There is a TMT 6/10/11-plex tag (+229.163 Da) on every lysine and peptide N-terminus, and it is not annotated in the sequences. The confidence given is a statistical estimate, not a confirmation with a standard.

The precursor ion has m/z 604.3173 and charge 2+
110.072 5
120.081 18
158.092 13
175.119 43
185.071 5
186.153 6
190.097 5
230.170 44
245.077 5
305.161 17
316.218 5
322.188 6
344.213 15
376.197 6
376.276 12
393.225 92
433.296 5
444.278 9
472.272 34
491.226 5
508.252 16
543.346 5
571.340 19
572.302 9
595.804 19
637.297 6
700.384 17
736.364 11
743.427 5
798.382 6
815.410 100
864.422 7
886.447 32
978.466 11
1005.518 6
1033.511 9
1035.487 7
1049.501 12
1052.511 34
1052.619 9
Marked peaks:
* 175.119 = y1
* 322.188 = y2
* 393.225 = y3
* 508.252 = y4
* 637.297 = y5
* 736.364 = y6
* 864.422 = y7
* 344.213 = b1
* 472.272 = b2
* 571.340 = b3
* 700.384 = b4
* 815.410 = b5
* 886.447 = b6
* 1033.511 = b7
* 158.092 = y1-NH3
* 305.161 = y2-NH3
* 376.197 = y3-NH3
* 491.226 = y4-NH3
* 798.382 = b5-NH3
* 316.218 = a1
* 444.278 = a2
* 543.346 = a3
* 1005.518 = a7
* 595.804 = prec-NH3^2+
* 245.077 = internal ED
* 120.081 = immonium F
* 230.170 = intact tag
Interpretation: NQVEDAFR (prob. 0.99)
Modified residues: only the fixed ones
Elemental formula: C49[13C]4H83N14[15N]O17
Precursor mass error: +0.4 ppm
Share of listed intensity explained: 82%
Bond coverage: 7 of 7
Measured neutral mass: 1206.620 Da
Stretches of unproven order: none

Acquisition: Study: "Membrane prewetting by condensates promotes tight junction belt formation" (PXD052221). Species sampled: Canis lupus familiaris. Recorded for this sample: strain: MDCK-II. Proteins were cut into peptides with trypsin. The instrument used was Orbitrap Fusion Lumos.